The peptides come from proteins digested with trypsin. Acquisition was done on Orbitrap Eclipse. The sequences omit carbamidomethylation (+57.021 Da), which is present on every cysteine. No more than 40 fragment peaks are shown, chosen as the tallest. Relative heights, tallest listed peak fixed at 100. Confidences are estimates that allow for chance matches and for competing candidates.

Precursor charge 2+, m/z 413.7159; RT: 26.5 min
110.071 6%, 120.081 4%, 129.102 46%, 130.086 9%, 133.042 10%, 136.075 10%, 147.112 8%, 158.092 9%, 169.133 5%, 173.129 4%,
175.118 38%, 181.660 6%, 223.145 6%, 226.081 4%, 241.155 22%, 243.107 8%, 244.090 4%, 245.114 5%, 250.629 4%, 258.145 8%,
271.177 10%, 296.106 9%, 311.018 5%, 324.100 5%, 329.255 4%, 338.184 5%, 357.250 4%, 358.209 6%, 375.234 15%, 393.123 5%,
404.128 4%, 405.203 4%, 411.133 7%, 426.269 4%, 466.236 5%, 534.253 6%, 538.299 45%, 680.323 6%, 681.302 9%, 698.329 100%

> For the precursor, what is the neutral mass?
A neutral mass of 825.417 Da follows from (m/z − 1.00728) × 2.

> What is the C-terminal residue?
The residue is arginine (R).

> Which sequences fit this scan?
KAAMSYR, probability 95%

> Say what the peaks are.
136.075: imm Y
158.092: y1-NH3
175.118: y1
271.177: b3
338.184: y2
405.203: parent-NH3²⁺
680.323: y6-H2O
681.302: y6-NH3
698.329: y6

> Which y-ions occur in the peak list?
y1, y2 and y6.

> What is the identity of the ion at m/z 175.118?
The ion y1 gives the peak at m/z 175.118; it corresponds to the last residue (R), charge 1+.

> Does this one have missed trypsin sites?
1, after K1.